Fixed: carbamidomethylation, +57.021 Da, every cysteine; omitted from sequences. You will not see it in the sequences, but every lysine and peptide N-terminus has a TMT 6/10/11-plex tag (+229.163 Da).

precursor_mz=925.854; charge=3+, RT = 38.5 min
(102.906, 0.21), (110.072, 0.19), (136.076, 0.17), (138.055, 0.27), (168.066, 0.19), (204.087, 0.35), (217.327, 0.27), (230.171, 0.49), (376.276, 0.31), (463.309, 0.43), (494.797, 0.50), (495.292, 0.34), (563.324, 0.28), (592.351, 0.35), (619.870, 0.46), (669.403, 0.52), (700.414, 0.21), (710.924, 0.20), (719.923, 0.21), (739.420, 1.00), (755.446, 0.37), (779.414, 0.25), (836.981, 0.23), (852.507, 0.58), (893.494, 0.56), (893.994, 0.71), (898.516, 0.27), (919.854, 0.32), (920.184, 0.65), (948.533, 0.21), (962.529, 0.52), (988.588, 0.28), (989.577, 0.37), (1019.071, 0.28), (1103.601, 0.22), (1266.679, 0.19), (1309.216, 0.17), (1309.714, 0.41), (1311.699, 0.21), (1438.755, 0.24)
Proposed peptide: TANKDHLVTAYNHLFESK 99%
PTMs: only the fixed ones
Chemical formula: C117[13C]12H202N29[15N]3O35
Monoisotopic mass: 2774.5324 Da
Share of listed intensity explained: 74%
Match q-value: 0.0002
Source protein: peptidylprolyl isomerase (Fkbp3, A0A8I6AGJ8)
Protein positions: 53-70
Residues whose order the peaks leave open: T1-D5
What each peak is:
(102.906, 0.21) [n/a], (110.072, 0.19) [imm H], (136.076, 0.17) [imm Y], (138.055, 0.27) [n/a], (168.066, 0.19) [n/a], (204.087, 0.35) [n/a], (217.327, 0.27) [n/a], (230.171, 0.49) [tag ion], (376.276, 0.31) [y1], (463.309, 0.43) [y2], (494.797, 0.50) [b5++], (495.292, 0.34) [y6++], (563.324, 0.28) [b6++], (592.351, 0.35) [y3], (619.870, 0.46) [b7++], (669.403, 0.52) [b8++], (700.414, 0.21) [n/a], (710.924, 0.20) [b9-H2O++], (719.923, 0.21) [b9++], (739.420, 1.00) [y4], (755.446, 0.37) [b10++], (779.414, 0.25) [n/a], (836.981, 0.23) [b11++], (852.507, 0.58) [y5], (893.494, 0.56) [n/a], (893.994, 0.71) [b12++], (898.516, 0.27) [n/a], (919.854, 0.32) [precursor-H2O+++], (920.184, 0.65) [precursor-NH3+++], (948.533, 0.21) [n/a], (962.529, 0.52) [b13++], (988.588, 0.28) [b5], (989.577, 0.37) [y6], (1019.071, 0.28) [b14++], (1103.601, 0.22) [y7], (1266.679, 0.19) [y8], (1309.216, 0.17) [n/a], (1309.714, 0.41) [n/a], (1311.699, 0.21) [n/a], (1438.755, 0.24) [y10]

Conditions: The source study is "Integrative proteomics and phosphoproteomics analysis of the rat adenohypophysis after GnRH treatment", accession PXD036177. Species: Rattus norvegicus. Sample details: material: adenohypophysis; multiplexed conditions: negative control and GnRH (gonadorelin) treated. Digestion protease: trypsin. Acquired on Q Exactive HF with HCD.